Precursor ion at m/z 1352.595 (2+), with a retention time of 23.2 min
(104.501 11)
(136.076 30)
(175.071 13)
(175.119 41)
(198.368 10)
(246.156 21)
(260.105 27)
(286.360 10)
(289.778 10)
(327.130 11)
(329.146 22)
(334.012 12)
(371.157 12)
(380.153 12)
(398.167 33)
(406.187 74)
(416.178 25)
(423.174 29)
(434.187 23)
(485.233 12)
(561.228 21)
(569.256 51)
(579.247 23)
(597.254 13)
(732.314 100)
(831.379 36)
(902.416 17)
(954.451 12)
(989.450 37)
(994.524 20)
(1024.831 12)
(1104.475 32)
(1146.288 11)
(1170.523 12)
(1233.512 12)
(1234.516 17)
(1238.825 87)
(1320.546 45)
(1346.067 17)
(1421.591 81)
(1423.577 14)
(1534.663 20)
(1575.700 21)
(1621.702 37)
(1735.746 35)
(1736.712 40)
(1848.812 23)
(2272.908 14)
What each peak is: 136.076 is immonium Y | 175.071 is b2 | 175.119 is y1 | 246.156 is y2 | 260.105 is int(MQ) | 406.187 is y3 | 416.178 is b5-H2O | 434.187 is b5 | 569.256 is y4 | 579.247 is b6-H2O | 597.254 is b6 | 732.314 is y5 | 831.379 is y6 | 902.416 is y7 | 989.450 is y8 | 1104.475 is y9 | 1170.523 is b11 | 1233.512 is y10 | 1234.516 is y10+i | 1320.546 is y11 | 1421.591 is y12 | 1534.663 is y13 | 1621.702 is y14 | 1735.746 is y15 | 1848.812 is y16
Best hit: SSSTAYMQLNSLTSEDSAVYYC(cam)AR
Confidence: almost certain
Modifications: carbamidomethylation on C22; Monoisotopic mass: 2703.1792 Da; Bonds covered: 19 of 23; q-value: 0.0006; Neutral mass: 2703.175 Da

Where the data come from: The peptides result from digestion with trypsin. Tandem mass spectra were obtained on Q Exactive HF by means of HCD fragmentation.